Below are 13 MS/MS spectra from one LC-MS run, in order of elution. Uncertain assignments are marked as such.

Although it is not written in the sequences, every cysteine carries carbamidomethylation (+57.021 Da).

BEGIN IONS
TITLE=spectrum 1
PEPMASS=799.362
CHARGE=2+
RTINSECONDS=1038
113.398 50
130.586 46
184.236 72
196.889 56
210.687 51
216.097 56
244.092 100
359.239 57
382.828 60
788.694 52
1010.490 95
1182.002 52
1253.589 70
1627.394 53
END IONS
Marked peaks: 359.239 -> y3+ | 1010.490 -> y9+ | 1253.589 -> y11+ | 244.092 -> b2+ | 216.097 -> a2+
Match: NETNEGLDDNHALR
Reliability: 0.90

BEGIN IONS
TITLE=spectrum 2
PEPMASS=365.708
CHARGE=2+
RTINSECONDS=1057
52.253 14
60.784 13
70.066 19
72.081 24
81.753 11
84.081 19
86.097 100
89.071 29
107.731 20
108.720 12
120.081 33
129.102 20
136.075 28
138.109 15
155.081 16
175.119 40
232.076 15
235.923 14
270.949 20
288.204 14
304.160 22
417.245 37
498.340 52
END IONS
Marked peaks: none
Match: unknown

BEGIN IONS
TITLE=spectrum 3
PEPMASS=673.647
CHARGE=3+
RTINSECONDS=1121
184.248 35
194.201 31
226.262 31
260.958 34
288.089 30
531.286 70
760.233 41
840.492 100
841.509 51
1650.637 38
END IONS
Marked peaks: 531.286 -> y5+ | 840.492 -> y8+
Match: STM(ox)TEM(ox)GQSGHPLVPGTTR
Reliability: 0.60

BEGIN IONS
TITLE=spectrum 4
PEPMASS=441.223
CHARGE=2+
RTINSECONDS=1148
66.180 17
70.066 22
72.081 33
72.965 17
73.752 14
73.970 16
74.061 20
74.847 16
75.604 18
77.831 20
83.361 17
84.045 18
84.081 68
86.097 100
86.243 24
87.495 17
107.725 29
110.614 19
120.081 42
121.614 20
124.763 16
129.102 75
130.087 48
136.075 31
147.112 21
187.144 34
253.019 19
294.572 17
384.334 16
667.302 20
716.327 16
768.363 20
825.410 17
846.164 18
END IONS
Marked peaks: none
Match: no confident match

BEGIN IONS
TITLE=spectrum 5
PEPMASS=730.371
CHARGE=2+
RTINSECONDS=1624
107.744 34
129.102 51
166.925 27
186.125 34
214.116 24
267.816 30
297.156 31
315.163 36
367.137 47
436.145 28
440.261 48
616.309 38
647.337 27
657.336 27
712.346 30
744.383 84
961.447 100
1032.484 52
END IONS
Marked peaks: 961.447 -> y9+ | 1032.484 -> y10+ | 214.116 -> b2+ | 315.163 -> b3+ | 297.156 -> b3-H2O+ | 186.125 -> a2+
Match: VNTIAPNAGTNMTR
Reliability: 0.90

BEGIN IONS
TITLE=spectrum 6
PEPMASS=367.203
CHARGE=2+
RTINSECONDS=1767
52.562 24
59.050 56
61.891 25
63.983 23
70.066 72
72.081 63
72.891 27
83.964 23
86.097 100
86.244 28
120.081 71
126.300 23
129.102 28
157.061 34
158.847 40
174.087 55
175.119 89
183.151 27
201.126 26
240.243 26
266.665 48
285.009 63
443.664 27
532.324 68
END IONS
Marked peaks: none
Match: unknown

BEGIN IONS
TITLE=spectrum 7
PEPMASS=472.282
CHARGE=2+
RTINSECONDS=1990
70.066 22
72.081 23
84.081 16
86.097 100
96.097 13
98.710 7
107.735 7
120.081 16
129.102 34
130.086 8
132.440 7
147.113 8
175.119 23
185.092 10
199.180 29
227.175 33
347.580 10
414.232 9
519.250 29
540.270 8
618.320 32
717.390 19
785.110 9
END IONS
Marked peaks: 175.119 -> y1+ | 519.250 -> y5+ | 618.320 -> y6+ | 717.390 -> y7+ | 227.175 -> b2+ | 199.180 -> a2+ | 72.081 -> immonium V | 86.097 -> immonium L/I
Match: LLVVGTADR
Reliability: 0.85

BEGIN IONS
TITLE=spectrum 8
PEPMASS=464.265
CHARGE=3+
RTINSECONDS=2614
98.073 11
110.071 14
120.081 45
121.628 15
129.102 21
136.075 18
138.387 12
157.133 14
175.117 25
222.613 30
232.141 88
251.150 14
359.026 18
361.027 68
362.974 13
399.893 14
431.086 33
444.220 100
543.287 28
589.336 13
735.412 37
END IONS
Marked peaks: 175.117 -> y1+ | 232.141 -> y2+ | 444.220 -> y4+ | 222.613 -> y4++ | 543.287 -> y5+ | 251.150 -> b2+ | 735.412 -> b8+ | 110.071 -> immonium H
Match: HIGIVSAGLVPDGR
Reliability: 0.90

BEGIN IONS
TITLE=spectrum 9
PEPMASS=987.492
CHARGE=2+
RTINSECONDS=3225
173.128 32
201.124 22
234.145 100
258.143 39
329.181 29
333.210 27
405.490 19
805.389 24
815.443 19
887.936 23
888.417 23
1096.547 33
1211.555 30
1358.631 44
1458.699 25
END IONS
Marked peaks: 234.145 -> y2+ | 333.210 -> y3+ | 805.389 -> y7+ | 1096.547 -> y9+ | 1211.555 -> y10+ | 1358.631 -> y11+ | 201.124 -> b2+ | 258.143 -> b3+ | 329.181 -> b4+ | 173.128 -> a2+
Match: SLGASTVFDYKDDEIVSK
Reliability: 0.99

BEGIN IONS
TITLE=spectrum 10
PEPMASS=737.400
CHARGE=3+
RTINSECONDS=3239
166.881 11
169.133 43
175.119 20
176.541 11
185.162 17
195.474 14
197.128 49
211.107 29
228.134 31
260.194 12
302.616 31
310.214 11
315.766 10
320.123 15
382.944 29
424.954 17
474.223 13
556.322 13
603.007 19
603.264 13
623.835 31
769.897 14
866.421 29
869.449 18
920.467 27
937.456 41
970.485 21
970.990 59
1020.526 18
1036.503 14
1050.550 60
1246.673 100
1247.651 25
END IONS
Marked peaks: none
Match: unknown

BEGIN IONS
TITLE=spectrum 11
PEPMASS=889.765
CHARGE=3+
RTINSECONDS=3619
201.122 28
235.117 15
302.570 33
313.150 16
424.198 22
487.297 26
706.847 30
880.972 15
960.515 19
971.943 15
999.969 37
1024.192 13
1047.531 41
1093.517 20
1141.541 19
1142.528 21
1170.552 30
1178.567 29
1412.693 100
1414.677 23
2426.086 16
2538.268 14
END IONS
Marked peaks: 487.297 -> y4+ | 960.515 -> y9+ | 1047.531 -> y10+ | 1178.567 -> y11+ | 1412.693 -> y13+ | 706.847 -> y13++ | 999.969 -> y20++ | 1141.541 -> y22++ | 201.122 -> b2+ | 235.117 -> int. PH
Match: TVQGPWGGGNAMVPHMSGTSIDAQIR
Reliability: 0.90

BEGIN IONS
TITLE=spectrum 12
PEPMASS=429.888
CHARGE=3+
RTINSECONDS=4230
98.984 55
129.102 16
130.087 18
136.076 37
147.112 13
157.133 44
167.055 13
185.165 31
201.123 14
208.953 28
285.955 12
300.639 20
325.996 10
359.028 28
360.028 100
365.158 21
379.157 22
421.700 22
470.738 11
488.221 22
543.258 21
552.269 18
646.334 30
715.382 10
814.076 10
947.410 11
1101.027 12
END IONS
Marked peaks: none
Match: none found

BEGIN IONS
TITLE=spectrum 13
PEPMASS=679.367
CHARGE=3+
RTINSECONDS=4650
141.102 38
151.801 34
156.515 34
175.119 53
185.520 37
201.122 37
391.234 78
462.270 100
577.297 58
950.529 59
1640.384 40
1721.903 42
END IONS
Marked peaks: 391.234 -> y3+ | 462.270 -> y4+ | 577.297 -> y5+ | 950.529 -> y8+
Match: QGPLKTDQAFFLIDAPFK
Reliability: 0.60

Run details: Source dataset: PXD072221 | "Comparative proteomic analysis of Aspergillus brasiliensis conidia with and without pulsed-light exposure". Biological source: Aspergillus brasiliensis CBS 101740. Proteins briefly migrated in SDS-PAGE, excised as a single band, cysteines alkylated, trypsin digested; label-free LC-MS/MS on a Q Exactive HF. Experimental condition: strain: CBS 101740; material: conidia; treatment: pulsed light; dose: 1.24 J/cm2. Peptides were generated by digestion with trypsin. MS used: Q Exactive HF.